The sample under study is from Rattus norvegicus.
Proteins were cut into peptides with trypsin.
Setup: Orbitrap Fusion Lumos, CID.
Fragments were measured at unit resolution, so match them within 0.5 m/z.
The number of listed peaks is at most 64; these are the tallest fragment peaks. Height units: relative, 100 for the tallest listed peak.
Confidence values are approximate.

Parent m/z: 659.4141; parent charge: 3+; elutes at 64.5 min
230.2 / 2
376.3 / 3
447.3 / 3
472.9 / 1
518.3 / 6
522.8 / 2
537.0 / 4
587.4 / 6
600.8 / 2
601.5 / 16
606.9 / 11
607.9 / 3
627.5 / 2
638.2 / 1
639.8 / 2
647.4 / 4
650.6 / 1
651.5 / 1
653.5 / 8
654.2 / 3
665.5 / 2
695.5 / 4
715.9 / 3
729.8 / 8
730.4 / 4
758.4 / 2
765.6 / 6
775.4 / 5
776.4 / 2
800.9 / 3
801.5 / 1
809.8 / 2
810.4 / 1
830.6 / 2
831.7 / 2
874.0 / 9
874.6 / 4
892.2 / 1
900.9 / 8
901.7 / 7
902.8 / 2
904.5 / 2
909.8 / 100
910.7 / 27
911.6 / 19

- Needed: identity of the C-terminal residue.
  K, lysine.

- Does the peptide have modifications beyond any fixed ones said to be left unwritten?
  Yes. The peptide carries the following: a TMT 6/10/11-plex tag on the N-terminus, a TMT 6/10/11-plex tag on K1, a TMT 6/10/11-plex tag on K2 and a TMT 6/10/11-plex tag on K9.

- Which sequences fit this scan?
  (tmt)-K(tmt)K(tmt)QEQEAAK(tmt)
Match probability: 0.99
Could also be: none

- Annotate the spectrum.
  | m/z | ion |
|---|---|
| 376.3 | y1 |
| 447.3 | y2 |
| 518.3 | y3 |
| 647.4 | y4 |
| 775.4 | y5 |
| 904.5 | y6 |
| 695.5 | y8^2 |
| 587.4 | b1 |
| 537.0 | b3^2 |
| 601.5 | b4^2 |
| 729.8 | b6^2 |
| 765.6 | b7^2 |
| 776.4 | y5 iso1 |

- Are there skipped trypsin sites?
  2 skipped, after K1 and K2.

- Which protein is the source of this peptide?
  Cysteine--tRNA ligase, cytoplasmic (Cars1, A6HYC6), residues 754 to 762.

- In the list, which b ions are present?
  b1, b3, b4, b6 and b7.